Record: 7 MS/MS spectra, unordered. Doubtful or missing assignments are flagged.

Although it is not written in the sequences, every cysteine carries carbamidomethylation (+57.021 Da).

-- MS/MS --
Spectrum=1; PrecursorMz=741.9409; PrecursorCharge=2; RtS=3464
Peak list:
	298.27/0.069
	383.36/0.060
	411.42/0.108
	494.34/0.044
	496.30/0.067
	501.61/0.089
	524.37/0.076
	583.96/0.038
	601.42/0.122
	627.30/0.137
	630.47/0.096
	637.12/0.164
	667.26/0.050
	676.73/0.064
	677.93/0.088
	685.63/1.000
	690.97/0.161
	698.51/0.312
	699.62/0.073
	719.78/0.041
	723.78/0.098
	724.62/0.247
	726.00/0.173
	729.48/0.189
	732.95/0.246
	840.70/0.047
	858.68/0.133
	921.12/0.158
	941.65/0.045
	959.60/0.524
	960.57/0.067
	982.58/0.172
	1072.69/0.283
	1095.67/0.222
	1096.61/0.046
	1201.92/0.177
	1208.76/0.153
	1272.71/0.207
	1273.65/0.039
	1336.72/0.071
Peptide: LPAEITEVELLKK, probability 99%
Ion assignments: [(383.36, "a4"), (411.42, "b4"), (496.30, "a5"), (501.61, "y4"), (524.37, "b5"), (601.42, "y10++"), (630.47, "y5"), (637.12, "y11++"), (685.63, "y12++"), (729.48, "y6"), (732.95, "p-H2O++"), (840.70, "y7-H2O"), (858.68, "y7"), (941.65, "y8-H2O"), (959.60, "y8"), (960.57, "y8 iso1"), (982.58, "b9"), (1072.69, "y9"), (1095.67, "b10"), (1096.61, "b10 iso1"), (1201.92, "y10"), (1208.76, "b11"), (1272.71, "y11"), (1273.65, "y11 iso1"), (1336.72, "b12")]

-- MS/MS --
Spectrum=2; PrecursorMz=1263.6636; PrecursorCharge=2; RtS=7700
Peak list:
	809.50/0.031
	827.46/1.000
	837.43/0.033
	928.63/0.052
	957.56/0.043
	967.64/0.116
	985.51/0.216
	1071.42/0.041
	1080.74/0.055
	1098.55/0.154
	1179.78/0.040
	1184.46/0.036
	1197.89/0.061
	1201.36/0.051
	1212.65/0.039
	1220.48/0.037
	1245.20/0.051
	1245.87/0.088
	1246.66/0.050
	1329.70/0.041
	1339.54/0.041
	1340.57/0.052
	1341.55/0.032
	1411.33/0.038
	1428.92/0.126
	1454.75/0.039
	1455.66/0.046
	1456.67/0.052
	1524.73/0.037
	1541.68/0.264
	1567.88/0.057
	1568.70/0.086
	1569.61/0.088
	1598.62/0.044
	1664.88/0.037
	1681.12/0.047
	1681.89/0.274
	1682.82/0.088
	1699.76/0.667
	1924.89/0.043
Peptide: DYVNQLNQILQVLGTPPDETLR, probability 90%
Ion assignments: [(809.50, "y7-H2O"), (827.46, "y7"), (928.63, "y8"), (957.56, "b8-H2O"), (967.64, "y9-H2O"), (985.51, "y9"), (1071.42, "b9-NH3"), (1098.55, "y10"), (1179.78, "y11-H2O"), (1184.46, "b10-NH3"), (1329.70, "b11"), (1428.92, "b12"), (1524.73, "b13-NH3"), (1541.68, "b13"), (1681.89, "b15-H2O"), (1699.76, "b15")]

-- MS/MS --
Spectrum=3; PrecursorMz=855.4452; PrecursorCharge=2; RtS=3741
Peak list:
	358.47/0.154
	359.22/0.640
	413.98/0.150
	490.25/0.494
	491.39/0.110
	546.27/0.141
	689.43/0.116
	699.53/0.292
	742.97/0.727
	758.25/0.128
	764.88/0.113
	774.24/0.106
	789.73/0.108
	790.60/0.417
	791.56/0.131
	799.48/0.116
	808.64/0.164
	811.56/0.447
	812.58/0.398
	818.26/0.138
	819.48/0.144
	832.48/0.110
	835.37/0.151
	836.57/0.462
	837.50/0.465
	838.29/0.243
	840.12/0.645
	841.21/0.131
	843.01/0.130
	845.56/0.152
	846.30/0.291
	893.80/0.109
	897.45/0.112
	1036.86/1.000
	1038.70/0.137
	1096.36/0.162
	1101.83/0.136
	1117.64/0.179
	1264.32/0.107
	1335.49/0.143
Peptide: KAEYTSELVNEWIK, probability 90%
Ion assignments: [(689.43, "y5"), (846.30, "p-H2O++"), (1117.64, "y9")]

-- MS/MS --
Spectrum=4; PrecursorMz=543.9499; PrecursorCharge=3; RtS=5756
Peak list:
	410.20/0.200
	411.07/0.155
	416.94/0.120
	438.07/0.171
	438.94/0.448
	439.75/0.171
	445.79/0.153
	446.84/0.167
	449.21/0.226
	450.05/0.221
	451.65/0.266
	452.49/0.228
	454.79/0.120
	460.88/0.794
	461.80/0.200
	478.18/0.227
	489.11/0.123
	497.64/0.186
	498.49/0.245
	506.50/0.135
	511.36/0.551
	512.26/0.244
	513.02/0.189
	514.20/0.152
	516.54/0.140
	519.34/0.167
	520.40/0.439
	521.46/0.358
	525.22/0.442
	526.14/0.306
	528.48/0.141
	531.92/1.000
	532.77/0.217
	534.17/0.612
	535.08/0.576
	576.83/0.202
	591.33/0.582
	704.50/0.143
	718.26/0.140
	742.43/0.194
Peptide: HVIGVDMSSIIEMAK, probability 90%
Ion assignments: [(478.18, "y4"), (520.40, "b10++"), (576.83, "b11++"), (591.33, "y5"), (704.50, "y6"), (742.43, "b14++")]

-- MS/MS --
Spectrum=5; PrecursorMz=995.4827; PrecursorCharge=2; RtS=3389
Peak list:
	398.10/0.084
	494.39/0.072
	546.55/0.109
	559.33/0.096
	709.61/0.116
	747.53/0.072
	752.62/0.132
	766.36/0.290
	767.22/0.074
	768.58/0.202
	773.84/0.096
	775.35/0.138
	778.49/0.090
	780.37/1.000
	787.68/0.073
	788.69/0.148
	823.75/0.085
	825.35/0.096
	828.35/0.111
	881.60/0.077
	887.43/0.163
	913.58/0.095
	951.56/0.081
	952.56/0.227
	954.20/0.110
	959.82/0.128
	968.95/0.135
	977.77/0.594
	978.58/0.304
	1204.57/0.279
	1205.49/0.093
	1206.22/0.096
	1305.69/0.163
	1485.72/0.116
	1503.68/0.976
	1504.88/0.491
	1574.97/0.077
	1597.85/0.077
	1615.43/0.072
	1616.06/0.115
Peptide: none found

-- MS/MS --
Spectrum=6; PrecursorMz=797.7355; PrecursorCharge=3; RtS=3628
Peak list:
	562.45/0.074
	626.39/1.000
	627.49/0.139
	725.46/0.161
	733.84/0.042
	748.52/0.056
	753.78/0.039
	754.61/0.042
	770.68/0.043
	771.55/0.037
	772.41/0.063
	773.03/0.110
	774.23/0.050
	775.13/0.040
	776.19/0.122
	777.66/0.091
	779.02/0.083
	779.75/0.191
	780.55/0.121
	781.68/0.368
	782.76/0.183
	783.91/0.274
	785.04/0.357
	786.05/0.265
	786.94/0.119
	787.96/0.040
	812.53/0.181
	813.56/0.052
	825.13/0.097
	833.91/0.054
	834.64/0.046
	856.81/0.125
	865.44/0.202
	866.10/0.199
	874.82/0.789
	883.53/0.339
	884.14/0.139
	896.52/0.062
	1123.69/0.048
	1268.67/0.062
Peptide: TNVTHNNDPSTSPTISVPPGVTR, probability 90%
Ion assignments: [(562.45, "y11++"), (626.39, "y6"), (627.49, "y6 iso1"), (725.46, "y7"), (733.84, "b14++"), (748.52, "y15++"), (781.68, "b15-H2O++ or b7"), (812.53, "y8"), (813.56, "y8 iso1"), (825.13, "b16-H2O++"), (833.91, "b16++"), (874.82, "b17-H2O++ or b17-NH3++"), (883.53, "b17++"), (896.52, "b8"), (1123.69, "y11"), (1268.67, "b12")]

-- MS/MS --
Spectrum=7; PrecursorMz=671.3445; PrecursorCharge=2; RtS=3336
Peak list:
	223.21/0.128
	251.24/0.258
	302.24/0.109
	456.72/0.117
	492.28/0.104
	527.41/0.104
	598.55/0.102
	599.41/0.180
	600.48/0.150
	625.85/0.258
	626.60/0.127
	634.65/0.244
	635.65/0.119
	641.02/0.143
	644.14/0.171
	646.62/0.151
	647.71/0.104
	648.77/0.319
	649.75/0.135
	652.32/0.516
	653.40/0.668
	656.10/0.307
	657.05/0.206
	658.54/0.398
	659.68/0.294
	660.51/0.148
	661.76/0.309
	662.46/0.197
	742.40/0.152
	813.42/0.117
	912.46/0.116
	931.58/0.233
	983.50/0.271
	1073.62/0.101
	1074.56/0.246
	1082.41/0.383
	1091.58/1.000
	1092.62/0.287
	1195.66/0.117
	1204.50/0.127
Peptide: HICSEDAVAVLK, probability 99%
Ion assignments: [(223.21, "a2"), (251.24, "b2"), (456.72, "b8++"), (492.28, "b9++"), (598.55, "b11++"), (599.41, "a5"), (600.48, "y6"), (662.46, "p-H2O++"), (742.40, "b6"), (813.42, "b7"), (912.46, "b8"), (931.58, "y9"), (983.50, "b9"), (1073.62, "y10-H2O"), (1074.56, "y10-NH3"), (1082.41, "b10"), (1091.58, "y10"), (1092.62, "y10 iso1"), (1195.66, "b11")]

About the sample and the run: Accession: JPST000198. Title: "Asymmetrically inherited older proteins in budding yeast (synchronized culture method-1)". Source species: Saccharomyces cerevisiae. The study looks for older proteins that are asymmetrically kept by budding yeast mother cells during division. Cells were synchronized in G1 with alpha-factor mating pheromone, then grown through one cycle while newly made proteins were labelled with a stable isotope amino acid. Mother and daughter cells were then separated and analysed in three datasets, each split into fractions. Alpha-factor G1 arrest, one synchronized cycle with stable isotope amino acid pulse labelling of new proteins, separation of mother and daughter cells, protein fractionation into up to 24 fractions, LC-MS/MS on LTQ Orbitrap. The proteins underwent trypsin digestion. Data acquired on LTQ Orbitrap. Fragment masses are of low resolution, good to about 0.5 m/z.